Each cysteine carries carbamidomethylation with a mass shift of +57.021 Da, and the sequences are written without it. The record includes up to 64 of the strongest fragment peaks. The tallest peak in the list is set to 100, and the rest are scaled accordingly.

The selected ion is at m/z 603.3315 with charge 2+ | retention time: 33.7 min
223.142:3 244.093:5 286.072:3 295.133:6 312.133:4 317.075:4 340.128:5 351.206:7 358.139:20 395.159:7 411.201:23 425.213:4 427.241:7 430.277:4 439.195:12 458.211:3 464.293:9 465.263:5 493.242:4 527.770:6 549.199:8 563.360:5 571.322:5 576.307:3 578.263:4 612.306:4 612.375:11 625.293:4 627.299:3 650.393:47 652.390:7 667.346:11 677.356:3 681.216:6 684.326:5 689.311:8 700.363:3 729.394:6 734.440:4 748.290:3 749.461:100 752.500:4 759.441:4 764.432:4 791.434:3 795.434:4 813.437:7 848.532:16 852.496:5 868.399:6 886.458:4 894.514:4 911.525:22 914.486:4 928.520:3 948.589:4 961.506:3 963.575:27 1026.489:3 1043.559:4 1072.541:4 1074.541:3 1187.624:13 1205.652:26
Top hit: ENNVVSVLFGK (secure)
PTMs: none
Chemical formula: C54H88N14O17
Precursor mass error: +2.7 ppm
Backbone bonds with an ion: 7 of 10
Order not shown by the fragments: E1-N2, F9-K11
Marked peaks:
223.142 3 unknown
244.093 5 b2
286.072 3 unknown
295.133 6 unknown
312.133 4 unknown
317.075 4 unknown
340.128 5 b3-H2O
351.206 7 y3
358.139 20 b3
395.159 7 unknown
411.201 23 unknown
425.213 4 unknown
427.241 7 unknown
430.277 4 unknown
439.195 12 b4-H2O
458.211 3 unknown
464.293 9 y4
465.263 5 unknown
493.242 4 unknown
527.770 6 unknown
549.199 8 unknown
563.360 5 y5
571.322 5 unknown
576.307 3 unknown
578.263 4 unknown
612.306 4 unknown
612.375 11 unknown
625.293 4 unknown
627.299 3 unknown
650.393 47 y6
652.390 7 unknown
667.346 11 unknown
677.356 3 unknown
681.216 6 unknown
684.326 5 unknown
689.311 8 unknown
700.363 3 unknown
729.394 6 unknown
734.440 4 unknown
748.290 3 unknown
749.461 100 y7
752.500 4 unknown
759.441 4 unknown
764.432 4 unknown
791.434 3 unknown
795.434 4 unknown
813.437 7 unknown
848.532 16 y8
852.496 5 unknown
868.399 6 unknown
886.458 4 unknown
894.514 4 unknown
911.525 22 unknown
914.486 4 unknown
928.520 3 unknown
948.589 4 unknown
961.506 3 unknown
963.575 27 unknown
1026.489 3 unknown
1043.559 4 unknown
1072.541 4 unknown
1074.541 3 unknown
1187.624 13 unknown
1205.652 26 unknown

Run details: Material from Phytophthora nicotianae was analysed. Digestion of the proteins employed trypsin. MS/MS acquired on timsTOF Pro.